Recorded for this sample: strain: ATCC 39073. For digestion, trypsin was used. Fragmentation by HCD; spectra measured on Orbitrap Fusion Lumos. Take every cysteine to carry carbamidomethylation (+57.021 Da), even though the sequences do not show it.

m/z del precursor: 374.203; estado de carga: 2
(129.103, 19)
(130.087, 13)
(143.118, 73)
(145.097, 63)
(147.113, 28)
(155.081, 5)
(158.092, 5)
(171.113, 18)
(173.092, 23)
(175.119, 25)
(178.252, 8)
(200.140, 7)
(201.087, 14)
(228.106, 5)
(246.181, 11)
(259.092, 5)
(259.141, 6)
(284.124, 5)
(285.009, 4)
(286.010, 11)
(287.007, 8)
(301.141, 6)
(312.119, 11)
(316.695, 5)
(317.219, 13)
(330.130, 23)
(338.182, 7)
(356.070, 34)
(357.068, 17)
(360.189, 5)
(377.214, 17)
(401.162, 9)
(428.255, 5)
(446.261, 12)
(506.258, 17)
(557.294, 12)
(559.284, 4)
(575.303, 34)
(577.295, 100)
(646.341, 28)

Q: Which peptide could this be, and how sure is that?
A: AVAETTR
P(correct): 0.95
Alternative assignments: none

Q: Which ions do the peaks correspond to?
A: 577.295 y5, 143.118 a2, 175.119 y1, 171.113 b2, 377.214 y3, 506.258 y4, 259.141 y2-NH3, 158.092 y1-NH3, 360.189 y3-NH3, 559.284 y5-H2O

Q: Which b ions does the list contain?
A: b2.

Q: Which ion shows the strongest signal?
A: The peak at m/z 577.295 comes from y5, that is, the last 5 residues (AETTR), charge 1+.